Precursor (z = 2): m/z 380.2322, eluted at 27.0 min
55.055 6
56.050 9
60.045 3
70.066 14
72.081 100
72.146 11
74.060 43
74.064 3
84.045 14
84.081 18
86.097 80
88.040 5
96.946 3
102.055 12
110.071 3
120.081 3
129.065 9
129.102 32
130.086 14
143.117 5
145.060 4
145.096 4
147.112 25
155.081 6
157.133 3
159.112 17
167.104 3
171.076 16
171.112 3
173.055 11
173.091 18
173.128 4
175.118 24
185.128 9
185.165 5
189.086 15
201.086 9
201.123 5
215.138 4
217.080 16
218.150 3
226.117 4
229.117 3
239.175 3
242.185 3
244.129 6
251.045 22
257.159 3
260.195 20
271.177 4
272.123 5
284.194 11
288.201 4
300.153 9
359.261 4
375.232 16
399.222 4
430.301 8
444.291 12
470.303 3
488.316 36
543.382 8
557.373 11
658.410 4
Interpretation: TDLAVIK
Est. probability: 99%
Modifications: none
Calculated mass: 758.4538 Da
Mass error: -5.2 ppm
Bonds covered: 6 of 6
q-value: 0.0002
Source protein: Putative periplasmic serine endoprotease DegP-like (htrA, A0A0K2GGK4)
Position in protein: 161-167
Species: Nitrospira moscoviensis
Precursor neutral mass: 758.450 Da
Stretches of unproven order: none
Fragment assignments: 72.081: imm V; 86.097: imm L/I; 74.060: a1; 129.102: y1-H2O; 147.112: y1; 260.195: y2; 84.081: imm K-NH3; 217.080: b2; 189.086: a2; 130.086: y1-NH3; 284.194: int. LAV; 300.153: int. DLA; 185.128: int. LA; 543.382: y5; 430.301: y4; 201.123: int. DL-CO; 143.117: int. AV-CO; 88.040: imm D; 359.261: y3; 658.410: y6; 399.222: int. DLAV; 242.185: y2-H2O; 229.117: int. DL; 171.112: int. AV; 157.133: int. LA-CO

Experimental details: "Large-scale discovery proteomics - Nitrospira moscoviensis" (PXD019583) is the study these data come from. The sample under study is from Nitrospira moscoviensis. Conditions of this sample: run type: fraction series; strain: M-1; genome: NZ_CP011801.1; material: cells; medium: NOB mineral salts medium with nitrite; setting: membrane bioreactor, steady state; extract: soluble protein fraction, high pH reversed-phase fractionated; fraction: high pH fraction 2. Proteolytic enzyme: trypsin. Measured on Q Exactive.